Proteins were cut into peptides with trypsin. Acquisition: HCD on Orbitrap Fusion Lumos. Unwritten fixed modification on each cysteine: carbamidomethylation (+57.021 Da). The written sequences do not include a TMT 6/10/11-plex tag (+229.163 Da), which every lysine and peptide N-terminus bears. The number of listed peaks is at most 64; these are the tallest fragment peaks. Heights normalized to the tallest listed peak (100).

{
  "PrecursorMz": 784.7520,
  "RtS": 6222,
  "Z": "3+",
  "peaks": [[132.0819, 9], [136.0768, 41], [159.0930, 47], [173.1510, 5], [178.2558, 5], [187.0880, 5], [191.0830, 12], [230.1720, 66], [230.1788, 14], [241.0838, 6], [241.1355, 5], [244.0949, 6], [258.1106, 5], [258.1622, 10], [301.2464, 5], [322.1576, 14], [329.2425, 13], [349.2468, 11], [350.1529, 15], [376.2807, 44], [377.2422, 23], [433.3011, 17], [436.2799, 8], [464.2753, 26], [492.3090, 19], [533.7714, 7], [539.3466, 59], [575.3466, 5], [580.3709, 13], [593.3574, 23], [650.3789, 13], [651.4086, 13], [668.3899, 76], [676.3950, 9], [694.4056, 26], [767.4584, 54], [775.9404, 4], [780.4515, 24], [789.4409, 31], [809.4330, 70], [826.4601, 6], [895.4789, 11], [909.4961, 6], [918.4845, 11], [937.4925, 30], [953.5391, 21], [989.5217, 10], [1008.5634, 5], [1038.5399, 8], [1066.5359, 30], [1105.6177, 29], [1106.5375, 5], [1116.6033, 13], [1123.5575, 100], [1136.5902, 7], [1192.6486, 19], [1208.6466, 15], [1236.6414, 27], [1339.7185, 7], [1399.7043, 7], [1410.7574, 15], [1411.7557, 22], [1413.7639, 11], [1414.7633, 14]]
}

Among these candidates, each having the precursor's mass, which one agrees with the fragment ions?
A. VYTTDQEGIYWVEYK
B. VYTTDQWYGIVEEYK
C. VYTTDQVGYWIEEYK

Best fit: A
How many b and y ions does each candidate match? 16 for A, 10 for B and 9 for C.

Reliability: 99%
Matched peaks: b8 1123.5575 | y3 668.3899 | b5 809.4330 | tag ion 230.1720 | y2 539.3466 | y4 767.4584 | immonium W 159.0930 | y1 376.2807 | immonium Y 136.0768 | b7 1066.5359 | b6 937.4925 | b9 1236.6414 | b4 694.4056 | b3 593.3574 | y5 953.5391 | b2 492.3090 | int YW 350.1529 | a9 1208.6466 | int YW-CO 322.1576 | y3-H2O 650.3789 | y6 1116.6033 | b1 329.2425 | b4-H2O 676.3950 | a7 1038.5399 | b10 1399.7043 | int DQ 244.0949 | a6 909.4961 | int QE 258.1106 | b8-NH3 1106.5375 | a1 301.2464 | b3-H2O 575.3466